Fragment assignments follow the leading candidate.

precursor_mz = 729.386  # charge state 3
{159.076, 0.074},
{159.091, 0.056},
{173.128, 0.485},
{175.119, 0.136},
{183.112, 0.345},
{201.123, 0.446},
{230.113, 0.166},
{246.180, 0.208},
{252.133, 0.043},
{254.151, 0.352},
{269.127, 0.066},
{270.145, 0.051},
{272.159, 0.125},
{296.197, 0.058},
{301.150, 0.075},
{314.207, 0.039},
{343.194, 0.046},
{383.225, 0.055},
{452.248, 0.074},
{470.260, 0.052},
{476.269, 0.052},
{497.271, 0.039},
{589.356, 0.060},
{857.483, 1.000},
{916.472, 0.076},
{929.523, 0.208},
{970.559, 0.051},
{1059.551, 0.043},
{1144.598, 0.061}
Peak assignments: 246.18 = y(2)+ +VK, 476.27 = y(4)+ +TE, 589.36 = y(5)+ +L, 929.52 = y(9)+, 201.12 = b(2)+ +LS, 272.16 = b(3)+ +A, 343.19 = b(4)+ +A, 183.11 = b(2)-H2O+, 254.15 = b(3)-H2O+, 497.27 = b(6)-H2O+, 173.13 = a(2)+, 159.08 = internal SA, 230.11 = internal SAA, 296.20 = internal VLT-H2O, 301.15 = internal SAAA, 314.21 = internal VLT, 159.09 = Imm-W
Top candidate: LSAAATWLGDRDPGSVLTEVK [90%]
Mods: none; Chemical formula: C96H156N26O32; Theoretical neutral mass: 2185.1379 Da; Bond coverage: 7 of 20; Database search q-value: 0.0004; Protein match: Uncharacterized protein (MLI01_31970, A0A4Y4BC04)

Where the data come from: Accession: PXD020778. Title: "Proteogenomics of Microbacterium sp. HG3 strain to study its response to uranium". Sample from Microbacterium sp. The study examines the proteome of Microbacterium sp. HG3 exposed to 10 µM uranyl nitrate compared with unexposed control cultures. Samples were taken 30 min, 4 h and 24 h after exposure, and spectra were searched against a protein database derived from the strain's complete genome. Conditions of this sample: strain: HG3. Proteins were proteolysed with trypsin. Instrument used: Q Exactive HF.